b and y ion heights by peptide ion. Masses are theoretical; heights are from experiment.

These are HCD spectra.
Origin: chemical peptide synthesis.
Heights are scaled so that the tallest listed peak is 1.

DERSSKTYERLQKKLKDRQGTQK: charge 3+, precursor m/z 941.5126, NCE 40
#1 m/z 1201.70 ab 0.205 id y10
#2 m/z 1096.49 ab 0.123 id b9
#3 m/z 1073.61 ab 0.466 id y9
#4 m/z 1060.60 ab 0.123 id y17(2+)
#5 m/z 1053.57 ab 0.247 id b17(2+)
#6 m/z 996.06 ab 0.164 id b16(2+)
#7 m/z 960.52 ab 0.288 id y8
#8 m/z 875.47 ab 0.164 id b14(2+)
#9 m/z 864.02 ab 0.096 id y14(2+)
#10 m/z 832.43 ab 0.343 id y7
#11 m/z 811.42 ab 0.137 id b13(2+)
#12 m/z 747.37 ab 0.096 id b12(2+)
#13 m/z 717.40 ab 1.000 id y6
#14 m/z 703.34 ab 0.137 id b6
#15 m/z 626.80 ab 0.219 id b10(2+)
#16 m/z 561.30 ab 0.096 id y5
#17 m/z 488.21 ab 0.096 id b4
#18 m/z 433.24 ab 0.151 id y4
#19 m/z 401.18 ab 0.438 id b3
#20 m/z 376.22 ab 0.123 id y3
#21 m/z 275.17 ab 0.082 id y2
#22 m/z 245.08 ab 0.343 id b2
#23 m/z 147.11 ab 0.178 id y1

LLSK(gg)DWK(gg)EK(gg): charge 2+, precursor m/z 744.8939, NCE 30
#1 m/z 1262.61 ab 0.630 id y7
#2 m/z 1228.63 ab 0.230 id b8
#3 m/z 1175.58 ab 0.190 id y6
#4 m/z 1099.59 ab 0.220 id b7
#5 m/z 933.44 ab 0.470 id y5
#6 m/z 857.45 ab 0.110 id b6
#7 m/z 818.42 ab 0.390 id y4
#8 m/z 688.35 ab 0.320 id y8(2+)
#9 m/z 671.37 ab 0.190 id b5
#10 m/z 632.34 ab 0.590 id y3
#11 m/z 631.81 ab 0.560 id y7(2+)
#12 m/z 588.29 ab 0.100 id y6(2+)
#13 m/z 556.35 ab 0.060 id b4
#14 m/z 390.20 ab 0.370 id y2
#15 m/z 314.21 ab 0.050 id b3
#16 m/z 261.16 ab 1.000 id y1
#17 m/z 227.18 ab 0.410 id b2

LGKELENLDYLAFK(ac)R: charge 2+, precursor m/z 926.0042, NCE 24
#1 m/z 1552.80 ab 0.520 id y12
#2 m/z 1423.76 ab 0.570 id y11
#3 m/z 1359.72 ab 0.150 id b12
#4 m/z 1310.67 ab 0.700 id y10
#5 m/z 1288.68 ab 0.350 id b11
#6 m/z 1181.63 ab 0.930 id y9
#7 m/z 1175.59 ab 0.130 id b10
#8 m/z 1067.59 ab 0.450 id y8
#9 m/z 1012.53 ab 0.500 id b9
#10 m/z 954.50 ab 1.000 id y7
#11 m/z 897.50 ab 0.570 id b8
#12 m/z 869.46 ab 0.420 id y14(2+)
#13 m/z 840.95 ab 0.740 id y13(2+)
#14 m/z 839.48 ab 0.790 id y6
#15 m/z 784.42 ab 0.110 id b7
#16 m/z 676.41 ab 0.370 id y5
#17 m/z 670.38 ab 0.730 id b6
#18 m/z 563.33 ab 0.640 id y4
#19 m/z 541.33 ab 0.440 id b5
#20 m/z 492.29 ab 0.370 id y3
#21 m/z 428.25 ab 0.500 id b4
#22 m/z 345.22 ab 0.130 id y2
#23 m/z 299.21 ab 0.160 id b3
#24 m/z 175.12 ab 0.160 id y1

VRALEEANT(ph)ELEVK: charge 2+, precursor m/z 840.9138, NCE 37
#1 m/z 1435.65 ab 0.100 id b12
#2 m/z 1306.60 ab 0.060 id b11
#3 m/z 1193.52 ab 0.130 id b10
#4 m/z 883.46 ab 1.000 id b8
#5 m/z 769.42 ab 0.570 id b7
#6 m/z 698.38 ab 0.540 id b6
#7 m/z 617.35 ab 0.140 id y5
#8 m/z 569.34 ab 0.360 id b5
#9 m/z 488.31 ab 0.290 id y4
#10 m/z 442.24 ab 0.050 id b8(2+)
#11 m/z 440.30 ab 0.160 id b4
#12 m/z 385.21 ab 0.150 id b7(2+)
#13 m/z 375.22 ab 0.230 id y3
#14 m/z 327.21 ab 0.060 id b3
#15 m/z 256.18 ab 0.150 id b2
#16 m/z 246.18 ab 0.960 id y2
#17 m/z 147.11 ab 0.990 id y1

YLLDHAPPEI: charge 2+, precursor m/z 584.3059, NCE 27
#1 m/z 1036.51 ab 0.890 id b9
#2 m/z 1004.54 ab 0.170 id y9
#3 m/z 907.47 ab 0.040 id b8
#4 m/z 891.46 ab 0.830 id y8
#5 m/z 810.41 ab 0.410 id b7
#6 m/z 778.37 ab 0.180 id y7
#7 m/z 713.36 ab 0.860 id b6
#8 m/z 663.35 ab 0.060 id y6
#9 m/z 642.32 ab 0.100 id b5
#10 m/z 526.29 ab 0.100 id y5
#11 m/z 518.76 ab 0.250 id b9(2+)
#12 m/z 505.27 ab 0.100 id b4
#13 m/z 455.25 ab 1.000 id y4
#14 m/z 454.24 ab 0.180 id b8(2+)
#15 m/z 405.71 ab 0.290 id b7(2+)
#16 m/z 390.24 ab 0.030 id b3
#17 m/z 358.20 ab 0.370 id y3
#18 m/z 357.18 ab 0.070 id b6(2+)
#19 m/z 277.15 ab 0.570 id b2
#20 m/z 132.10 ab 0.540 id y1

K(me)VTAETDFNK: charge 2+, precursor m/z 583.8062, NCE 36
#1 m/z 1024.49 ab 0.080 id y9
#2 m/z 1020.50 ab 0.160 id b9
#3 m/z 925.43 ab 0.240 id y8
#4 m/z 906.46 ab 0.190 id b8
#5 m/z 824.38 ab 0.050 id y7
#6 m/z 759.39 ab 1.000 id b7
#7 m/z 753.34 ab 0.020 id y6
#8 m/z 644.36 ab 0.110 id b6
#9 m/z 624.30 ab 0.070 id y5
#10 m/z 543.31 ab 0.260 id b5
#11 m/z 523.25 ab 0.050 id y4
#12 m/z 414.27 ab 0.110 id b4
#13 m/z 408.22 ab 0.230 id y3
#14 m/z 343.23 ab 0.070 id b3
#15 m/z 261.16 ab 0.330 id y2
#16 m/z 242.19 ab 0.110 id b2
#17 m/z 147.11 ab 0.260 id y1

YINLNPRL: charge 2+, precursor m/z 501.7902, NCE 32
#1 m/z 839.51 ab 0.120 id y7
#2 m/z 726.43 ab 1.000 id y6
#3 m/z 612.38 ab 0.170 id y5
#4 m/z 499.30 ab 0.180 id y4
#5 m/z 391.20 ab 0.070 id b3
#6 m/z 385.26 ab 0.140 id y3
#7 m/z 277.15 ab 0.100 id b2
#8 m/z 132.10 ab 0.050 id y1

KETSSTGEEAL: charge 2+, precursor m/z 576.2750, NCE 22
#1 m/z 1020.45 ab 0.860 id b10
#2 m/z 949.41 ab 1.000 id b9
#3 m/z 894.41 ab 0.030 id y9
#4 m/z 820.37 ab 0.300 id b8
#5 m/z 793.36 ab 0.030 id y8
#6 m/z 706.33 ab 0.060 id y7
#7 m/z 691.33 ab 0.060 id b7
#8 m/z 634.30 ab 0.120 id b6
#9 m/z 619.29 ab 0.050 id y6
#10 m/z 533.26 ab 0.080 id b5
#11 m/z 518.25 ab 0.040 id y5
#12 m/z 510.73 ab 0.820 id b10(2+)
#13 m/z 475.21 ab 0.650 id b9(2+)
#14 m/z 446.22 ab 0.070 id b4
#15 m/z 410.69 ab 0.060 id b8(2+)
#16 m/z 359.19 ab 0.080 id b3
#17 m/z 332.18 ab 0.100 id y3
#18 m/z 258.14 ab 0.020 id b2
#19 m/z 203.14 ab 0.460 id y2
#20 m/z 132.10 ab 0.400 id y1

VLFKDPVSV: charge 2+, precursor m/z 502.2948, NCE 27
#1 m/z 904.51 ab 0.140 id y8
#2 m/z 886.50 ab 0.190 id b8
#3 m/z 799.47 ab 0.600 id b7
#4 m/z 791.43 ab 1.000 id y7
#5 m/z 700.40 ab 0.200 id b6
#6 m/z 644.36 ab 0.110 id y6
#7 m/z 603.35 ab 0.180 id b5
#8 m/z 516.27 ab 0.060 id y5
#9 m/z 488.32 ab 0.040 id b4
#10 m/z 443.76 ab 0.040 id b8(2+)
#11 m/z 401.24 ab 0.130 id y4
#12 m/z 400.24 ab 0.020 id b7(2+)
#13 m/z 396.22 ab 0.020 id y7(2+)
#14 m/z 360.23 ab 0.030 id b3
#15 m/z 350.71 ab 0.040 id b6(2+)
#16 m/z 213.16 ab 0.390 id b2
#17 m/z 205.12 ab 0.810 id y2
#18 m/z 118.09 ab 0.200 id y1

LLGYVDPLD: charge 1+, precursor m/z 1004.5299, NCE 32
#1 m/z 871.49 ab 0.080 id b8
#2 m/z 758.41 ab 0.080 id b7
#3 m/z 661.36 ab 0.180 id b6
#4 m/z 459.21 ab 0.310 id y4
#5 m/z 447.26 ab 0.190 id b4
#6 m/z 344.18 ab 1.000 id y3
#7 m/z 284.20 ab 0.420 id b3
#8 m/z 247.13 ab 0.150 id y2
#9 m/z 227.18 ab 0.280 id b2

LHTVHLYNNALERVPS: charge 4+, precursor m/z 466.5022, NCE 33
#1 m/z 978.52 ab 0.040 id b8
#2 m/z 864.47 ab 0.030 id b7
#3 m/z 781.42 ab 0.010 id b13(2+)
#4 m/z 771.44 ab 0.020 id y7
#5 m/z 701.41 ab 0.260 id b6
#6 m/z 700.40 ab 0.580 id y6
#7 m/z 588.33 ab 0.400 id b5
#8 m/z 587.31 ab 1.000 id y5
#9 m/z 582.30 ab 0.080 id b10(2+)
#10 m/z 546.78 ab 0.500 id b9(2+)
#11 m/z 521.28 ab 0.060 id b13(3+)
#12 m/z 489.76 ab 0.500 id b8(2+)
#13 m/z 458.27 ab 0.180 id y4
#14 m/z 451.27 ab 0.070 id b4
#15 m/z 432.74 ab 0.130 id b7(2+)
#16 m/z 352.20 ab 0.040 id b3
#17 m/z 351.21 ab 0.150 id b6(2+)
#18 m/z 350.70 ab 0.030 id y6(2+)
#19 m/z 302.17 ab 0.030 id y3
#20 m/z 294.67 ab 0.100 id b5(2+)
#21 m/z 251.15 ab 0.380 id b2
#22 m/z 203.10 ab 0.260 id y2
#23 m/z 106.05 ab 0.030 id y1

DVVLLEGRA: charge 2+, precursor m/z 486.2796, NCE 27
#1 m/z 757.46 ab 0.590 id y7
#2 m/z 658.39 ab 1.000 id y6
#3 m/z 545.30 ab 0.990 id y5
#4 m/z 540.34 ab 0.030 id b5
#5 m/z 432.22 ab 0.450 id y4
#6 m/z 427.26 ab 0.170 id b4
#7 m/z 379.23 ab 0.080 id y7(2+)
#8 m/z 329.70 ab 0.030 id y6(2+)
#9 m/z 314.17 ab 0.580 id b3
#10 m/z 303.18 ab 0.190 id y3
#11 m/z 273.16 ab 0.020 id y5(2+)
#12 m/z 215.10 ab 0.770 id b2

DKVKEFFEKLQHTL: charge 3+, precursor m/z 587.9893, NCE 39
#1 m/z 868.49 ab 0.227 id y7
#2 m/z 765.41 ab 0.173 id b12(2+)
#3 m/z 747.40 ab 0.160 id b6
#4 m/z 739.45 ab 0.267 id y6
#5 m/z 710.39 ab 0.213 id y11(2+)
#6 m/z 611.35 ab 0.320 id y5
#7 m/z 600.34 ab 0.200 id b5
#8 m/z 498.27 ab 0.213 id y4
#9 m/z 370.21 ab 0.520 id y3
#10 m/z 343.20 ab 0.840 id b3
#11 m/z 244.13 ab 1.000 id b2
#12 m/z 233.15 ab 0.747 id y2
#13 m/z 132.10 ab 0.667 id y1

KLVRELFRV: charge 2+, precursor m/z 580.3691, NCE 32
#1 m/z 886.55 ab 0.440 id b7
#2 m/z 819.48 ab 0.070 id y6
#3 m/z 739.48 ab 0.210 id b6
#4 m/z 663.38 ab 0.340 id y5
#5 m/z 626.40 ab 0.240 id b5
#6 m/z 534.34 ab 0.350 id y4
#7 m/z 521.83 ab 1.000 id b8(2+)
#8 m/z 516.32 ab 0.100 id y8(2+)
#9 m/z 497.36 ab 0.200 id b4
#10 m/z 459.78 ab 0.110 id y7(2+)
#11 m/z 443.78 ab 0.100 id b7(2+)
#12 m/z 421.26 ab 0.130 id y3
#13 m/z 410.25 ab 0.220 id y6(2+)
#14 m/z 341.25 ab 0.070 id b3
#15 m/z 274.19 ab 0.080 id y2
#16 m/z 242.19 ab 0.130 id b2
#17 m/z 118.09 ab 0.150 id y1